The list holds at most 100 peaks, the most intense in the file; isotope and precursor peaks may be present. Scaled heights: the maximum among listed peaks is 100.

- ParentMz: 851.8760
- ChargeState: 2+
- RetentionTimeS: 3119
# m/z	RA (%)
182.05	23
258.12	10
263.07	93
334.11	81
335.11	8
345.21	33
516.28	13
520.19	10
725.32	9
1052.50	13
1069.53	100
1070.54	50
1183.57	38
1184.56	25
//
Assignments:
345.21	y3
516.28	y5
1069.53	y10
1183.57	y11
263.07	b2
334.11	b3
520.19	b4
1052.50	y10-NH3
258.12	int(AW)
335.11	b3 isotope
1070.54	y10 isotope
1184.56	y11 isotope
Hits:
#1 DM(ox)AWNPNENVGNPTK (confidence 90%)
PTMs: oxidation on M2; Chemical formula: C71H107N21O26S; Calculated mass: 1701.7417 Da; Matched intensity: 94%; Bonds covered: 6 of 14; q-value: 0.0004; Source protein: Uncharacterized protein (THAPSDRAFT_2311, B8BU02); Position in protein: 109-123; Observed mass: 1701.737 Da

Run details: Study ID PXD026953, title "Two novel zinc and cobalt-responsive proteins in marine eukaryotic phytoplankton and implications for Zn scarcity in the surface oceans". Sample details: organism: Thalassiosira pseudonana; strain: CCMP1335; material: whole cells; treatment: cobalt added (no zinc); time: log phase; medium: EDTA-buffered trace metal seawater medium. enzyme=trypsin. Run on Q Exactive.